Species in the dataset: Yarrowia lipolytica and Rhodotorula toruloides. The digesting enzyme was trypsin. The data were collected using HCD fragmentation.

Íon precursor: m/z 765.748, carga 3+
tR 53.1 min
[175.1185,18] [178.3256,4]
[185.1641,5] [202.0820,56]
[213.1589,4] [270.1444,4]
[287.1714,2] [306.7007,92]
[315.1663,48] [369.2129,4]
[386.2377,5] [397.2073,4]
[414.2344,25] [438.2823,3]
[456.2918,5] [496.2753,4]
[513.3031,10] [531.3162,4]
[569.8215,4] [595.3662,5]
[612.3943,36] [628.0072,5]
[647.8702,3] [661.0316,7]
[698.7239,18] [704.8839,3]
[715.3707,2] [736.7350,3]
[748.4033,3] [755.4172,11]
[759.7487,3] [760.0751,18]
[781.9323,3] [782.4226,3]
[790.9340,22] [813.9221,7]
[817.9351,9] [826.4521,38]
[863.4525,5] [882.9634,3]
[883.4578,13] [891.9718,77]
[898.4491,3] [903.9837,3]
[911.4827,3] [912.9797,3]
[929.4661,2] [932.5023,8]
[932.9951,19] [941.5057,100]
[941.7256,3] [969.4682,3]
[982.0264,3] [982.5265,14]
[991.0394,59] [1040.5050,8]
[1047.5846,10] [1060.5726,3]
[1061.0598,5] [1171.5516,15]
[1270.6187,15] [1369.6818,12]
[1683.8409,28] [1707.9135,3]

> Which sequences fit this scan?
{"SNIVVMAATNRPNSIDPALRR": 0.99}

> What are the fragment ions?
175.1185 is y1, 185.1641 is IV-CO internal, 202.0820 is b2, 213.1589 is IV internal, 287.1714 is a3, 306.7007 is y5++, 315.1663 is b3, 386.2377 is a4, 397.2073 is b4-NH3, 414.2344 is b4, 438.2823 is PALR internal, 496.2753 is b5-NH3, 513.3031 is b5, 569.8215 is y10++, 595.3662 is y5-NH3, 612.3943 is y5, 647.8702 is y11++, 661.0316 is y18+++, 698.7239 is y19+++, 736.7350 is y20+++, 755.4172 is y13++, 759.7487 is p-H2O+++, 760.0751 is p-NH3+++, 781.9323 is y14-H2O++, 782.4226 is y14-NH3++, 790.9340 is y14++, 817.9351 is y15-NH3++, 826.4521 is y15++, 882.9634 is y16-H2O++, 883.4578 is y16-NH3++, 891.9718 is y16++, 932.5023 is y17-H2O++, 932.9951 is y17-NH3++, 941.5057 is y17++, 982.0264 is y18-H2O++, 982.5265 is y18-NH3++, 991.0394 is y18++, 1047.5846 is y19++, 1061.0598 is b20++, 1683.8409 is b16